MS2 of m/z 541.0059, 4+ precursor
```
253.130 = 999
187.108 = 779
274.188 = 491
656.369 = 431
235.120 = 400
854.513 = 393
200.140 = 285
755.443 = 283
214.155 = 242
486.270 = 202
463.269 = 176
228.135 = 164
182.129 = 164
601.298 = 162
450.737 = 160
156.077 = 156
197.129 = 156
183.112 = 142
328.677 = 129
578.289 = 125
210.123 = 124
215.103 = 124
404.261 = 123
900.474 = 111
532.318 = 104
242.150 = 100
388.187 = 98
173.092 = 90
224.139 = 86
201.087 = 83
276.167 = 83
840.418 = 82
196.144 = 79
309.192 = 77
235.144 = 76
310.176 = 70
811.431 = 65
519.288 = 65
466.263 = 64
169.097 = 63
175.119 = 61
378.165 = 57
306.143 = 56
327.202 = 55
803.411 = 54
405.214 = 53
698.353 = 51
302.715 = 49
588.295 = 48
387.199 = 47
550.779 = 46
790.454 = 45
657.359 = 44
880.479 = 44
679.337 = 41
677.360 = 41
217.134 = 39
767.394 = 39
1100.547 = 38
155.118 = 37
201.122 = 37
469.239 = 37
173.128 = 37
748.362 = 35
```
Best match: DVSAFM[+15.9949]HWAAEPFHDTRK
Confidence: 0.90
Modifications: oxidation on M6
Error: +4.5 ppm
Bonds covered: 8 of 17
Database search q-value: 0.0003
Protein match: Cytochrome c domain-containing protein (cyc-1, Q18853)
Organism: Caenorhabditis elegans
Measured neutral mass: 2159.994 Da
Order not shown by the fragments: D1-V2, S3-H7, W8-A9, A10-E11, T16-K18
Fragment assignments: 187.108 [a2]; 215.103 [b2]; 328.677 [y5^2+]; 404.261 [y3]; 450.737 [y7^2+]; 519.288 [y4]; 550.779 [y9^2+]; 679.337 [y11^2+]; 803.411 [y6]; 900.474 [y7]; 1100.547 [y9]

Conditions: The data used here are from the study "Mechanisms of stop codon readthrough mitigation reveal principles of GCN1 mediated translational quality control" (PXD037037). The study covers Caenorhabditis elegans and Homo sapiens. Proteins were proteolysed with trypsin. Note that the data were acquired on Q Exactive HF with HCD fragmentation.